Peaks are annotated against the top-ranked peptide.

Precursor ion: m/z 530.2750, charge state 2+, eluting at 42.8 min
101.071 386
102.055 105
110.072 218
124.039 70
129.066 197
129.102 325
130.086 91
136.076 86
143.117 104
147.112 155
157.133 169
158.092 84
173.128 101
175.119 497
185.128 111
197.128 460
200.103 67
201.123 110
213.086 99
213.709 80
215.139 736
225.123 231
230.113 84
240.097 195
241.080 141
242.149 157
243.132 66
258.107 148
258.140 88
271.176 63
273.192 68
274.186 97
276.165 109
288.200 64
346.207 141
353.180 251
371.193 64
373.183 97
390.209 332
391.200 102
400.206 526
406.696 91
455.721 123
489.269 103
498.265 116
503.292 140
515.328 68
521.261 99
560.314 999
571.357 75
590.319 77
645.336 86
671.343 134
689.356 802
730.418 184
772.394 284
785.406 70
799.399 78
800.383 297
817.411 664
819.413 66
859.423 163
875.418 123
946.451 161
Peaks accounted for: 101.071 immonium Q | 102.055 a1 | 158.092 y1-17 | 175.119 y1 | 215.139 a2 | 225.123 b2-18 | 230.113 int(QE-28) | 240.097 int(QE-18) | 242.149 int(IQ) | 243.132 b2 | 258.107 int(QE) | 276.165 y2 | 353.180 b3-18 | 371.193 b3 | 373.183 y3-17 | 390.209 y3 | 400.206 y7-18^2+ | 503.292 y4 | 560.314 y5 | 671.343 y6-18 | 689.356 y6 | 799.399 y7-18 | 800.383 y7-17 | 817.411 y7
Rank 1: EIQEGLNTR
Reliability: 99%
Theoretical neutral mass: 1058.5356 Da; Precursor error: -0.2 ppm; Intensity explained: 59%; Bond coverage: 7 of 8; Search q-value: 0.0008; Protein match: V-type proton ATPase 116 kDa subunit a 2 (Atp6v0a2, P15920); Residues: 261-269; Species: Mus musculus; Stretches of unproven order: E1-I2

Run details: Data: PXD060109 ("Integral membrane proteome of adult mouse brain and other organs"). Sampled organism(s): Mus musculus. The sample: genotype: wild type; material: lung; extract: integral membrane fraction (carbonate-extracted); time: adult. Enzymatic digestion was performed using trypsin.